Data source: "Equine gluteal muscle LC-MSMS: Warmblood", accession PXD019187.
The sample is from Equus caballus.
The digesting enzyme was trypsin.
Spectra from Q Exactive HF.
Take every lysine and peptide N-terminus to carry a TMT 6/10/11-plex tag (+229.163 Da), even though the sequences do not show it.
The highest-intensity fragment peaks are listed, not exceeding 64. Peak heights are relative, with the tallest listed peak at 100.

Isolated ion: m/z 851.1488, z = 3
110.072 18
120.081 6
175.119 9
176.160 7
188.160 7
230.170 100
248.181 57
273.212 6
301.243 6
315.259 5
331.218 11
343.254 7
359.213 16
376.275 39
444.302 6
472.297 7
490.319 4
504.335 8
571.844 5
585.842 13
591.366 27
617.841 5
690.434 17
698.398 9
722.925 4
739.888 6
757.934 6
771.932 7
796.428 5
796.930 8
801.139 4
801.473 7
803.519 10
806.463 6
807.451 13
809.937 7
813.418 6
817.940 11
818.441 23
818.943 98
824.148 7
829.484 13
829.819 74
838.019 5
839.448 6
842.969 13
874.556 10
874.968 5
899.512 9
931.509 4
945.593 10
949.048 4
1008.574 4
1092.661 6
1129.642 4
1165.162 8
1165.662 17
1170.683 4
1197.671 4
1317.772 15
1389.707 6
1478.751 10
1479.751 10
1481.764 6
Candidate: ELM(+15.99)EEKPQFAALVSQK
ID confidence: very strong
Modifications: oxidation on M3 | Bonds covered: 12 of 15 | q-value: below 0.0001 | Organism: Equus caballus | Neutral mass: 2550.425 Da | Order taken from the database: M3-E5, P7-Q8
Interpreted peaks:
110.072 18 unknown
120.081 6 imm(F)
175.119 9 unknown
176.160 7 unknown
188.160 7 unknown
230.170 100 cleaved tag
248.181 57 unknown
273.212 6 unknown
301.243 6 unknown
315.259 5 unknown
331.218 11 a1
343.254 7 unknown
359.213 16 b1
376.275 39 y1
444.302 6 a2
472.297 7 b2
490.319 4 unknown
504.335 8 y2
571.844 5 unknown
585.842 13 unknown
591.366 27 y3
617.841 5 b6^2+
690.434 17 y4
698.398 9 unknown
722.925 4 unknown
739.888 6 unknown
757.934 6 unknown
771.932 7 unknown
796.428 5 unknown
796.930 8 unknown
801.139 4 unknown
801.473 7 unknown
803.519 10 y5
806.463 6 unknown
807.451 13 unknown
809.937 7 unknown
813.418 6 b5-64
817.940 11 unknown
818.441 23 unknown
818.943 98 unknown
824.148 7 unknown
829.484 13 unknown
829.819 74 prec-64^3+
838.019 5 y11^2+
839.448 6 b10^2+
842.969 13 unknown
874.556 10 y6
874.968 5 b11^2+
899.512 9 unknown
931.509 4 b12^2+
945.593 10 y7
949.048 4 unknown
1008.574 4 unknown
1092.661 6 y8
1129.642 4 unknown
1165.162 8 unknown
1165.662 17 unknown
1170.683 4 b6-64
1197.671 4 unknown
1317.772 15 y10
1389.707 6 unknown
1478.751 10 unknown
1479.751 10 unknown
1481.764 6 unknown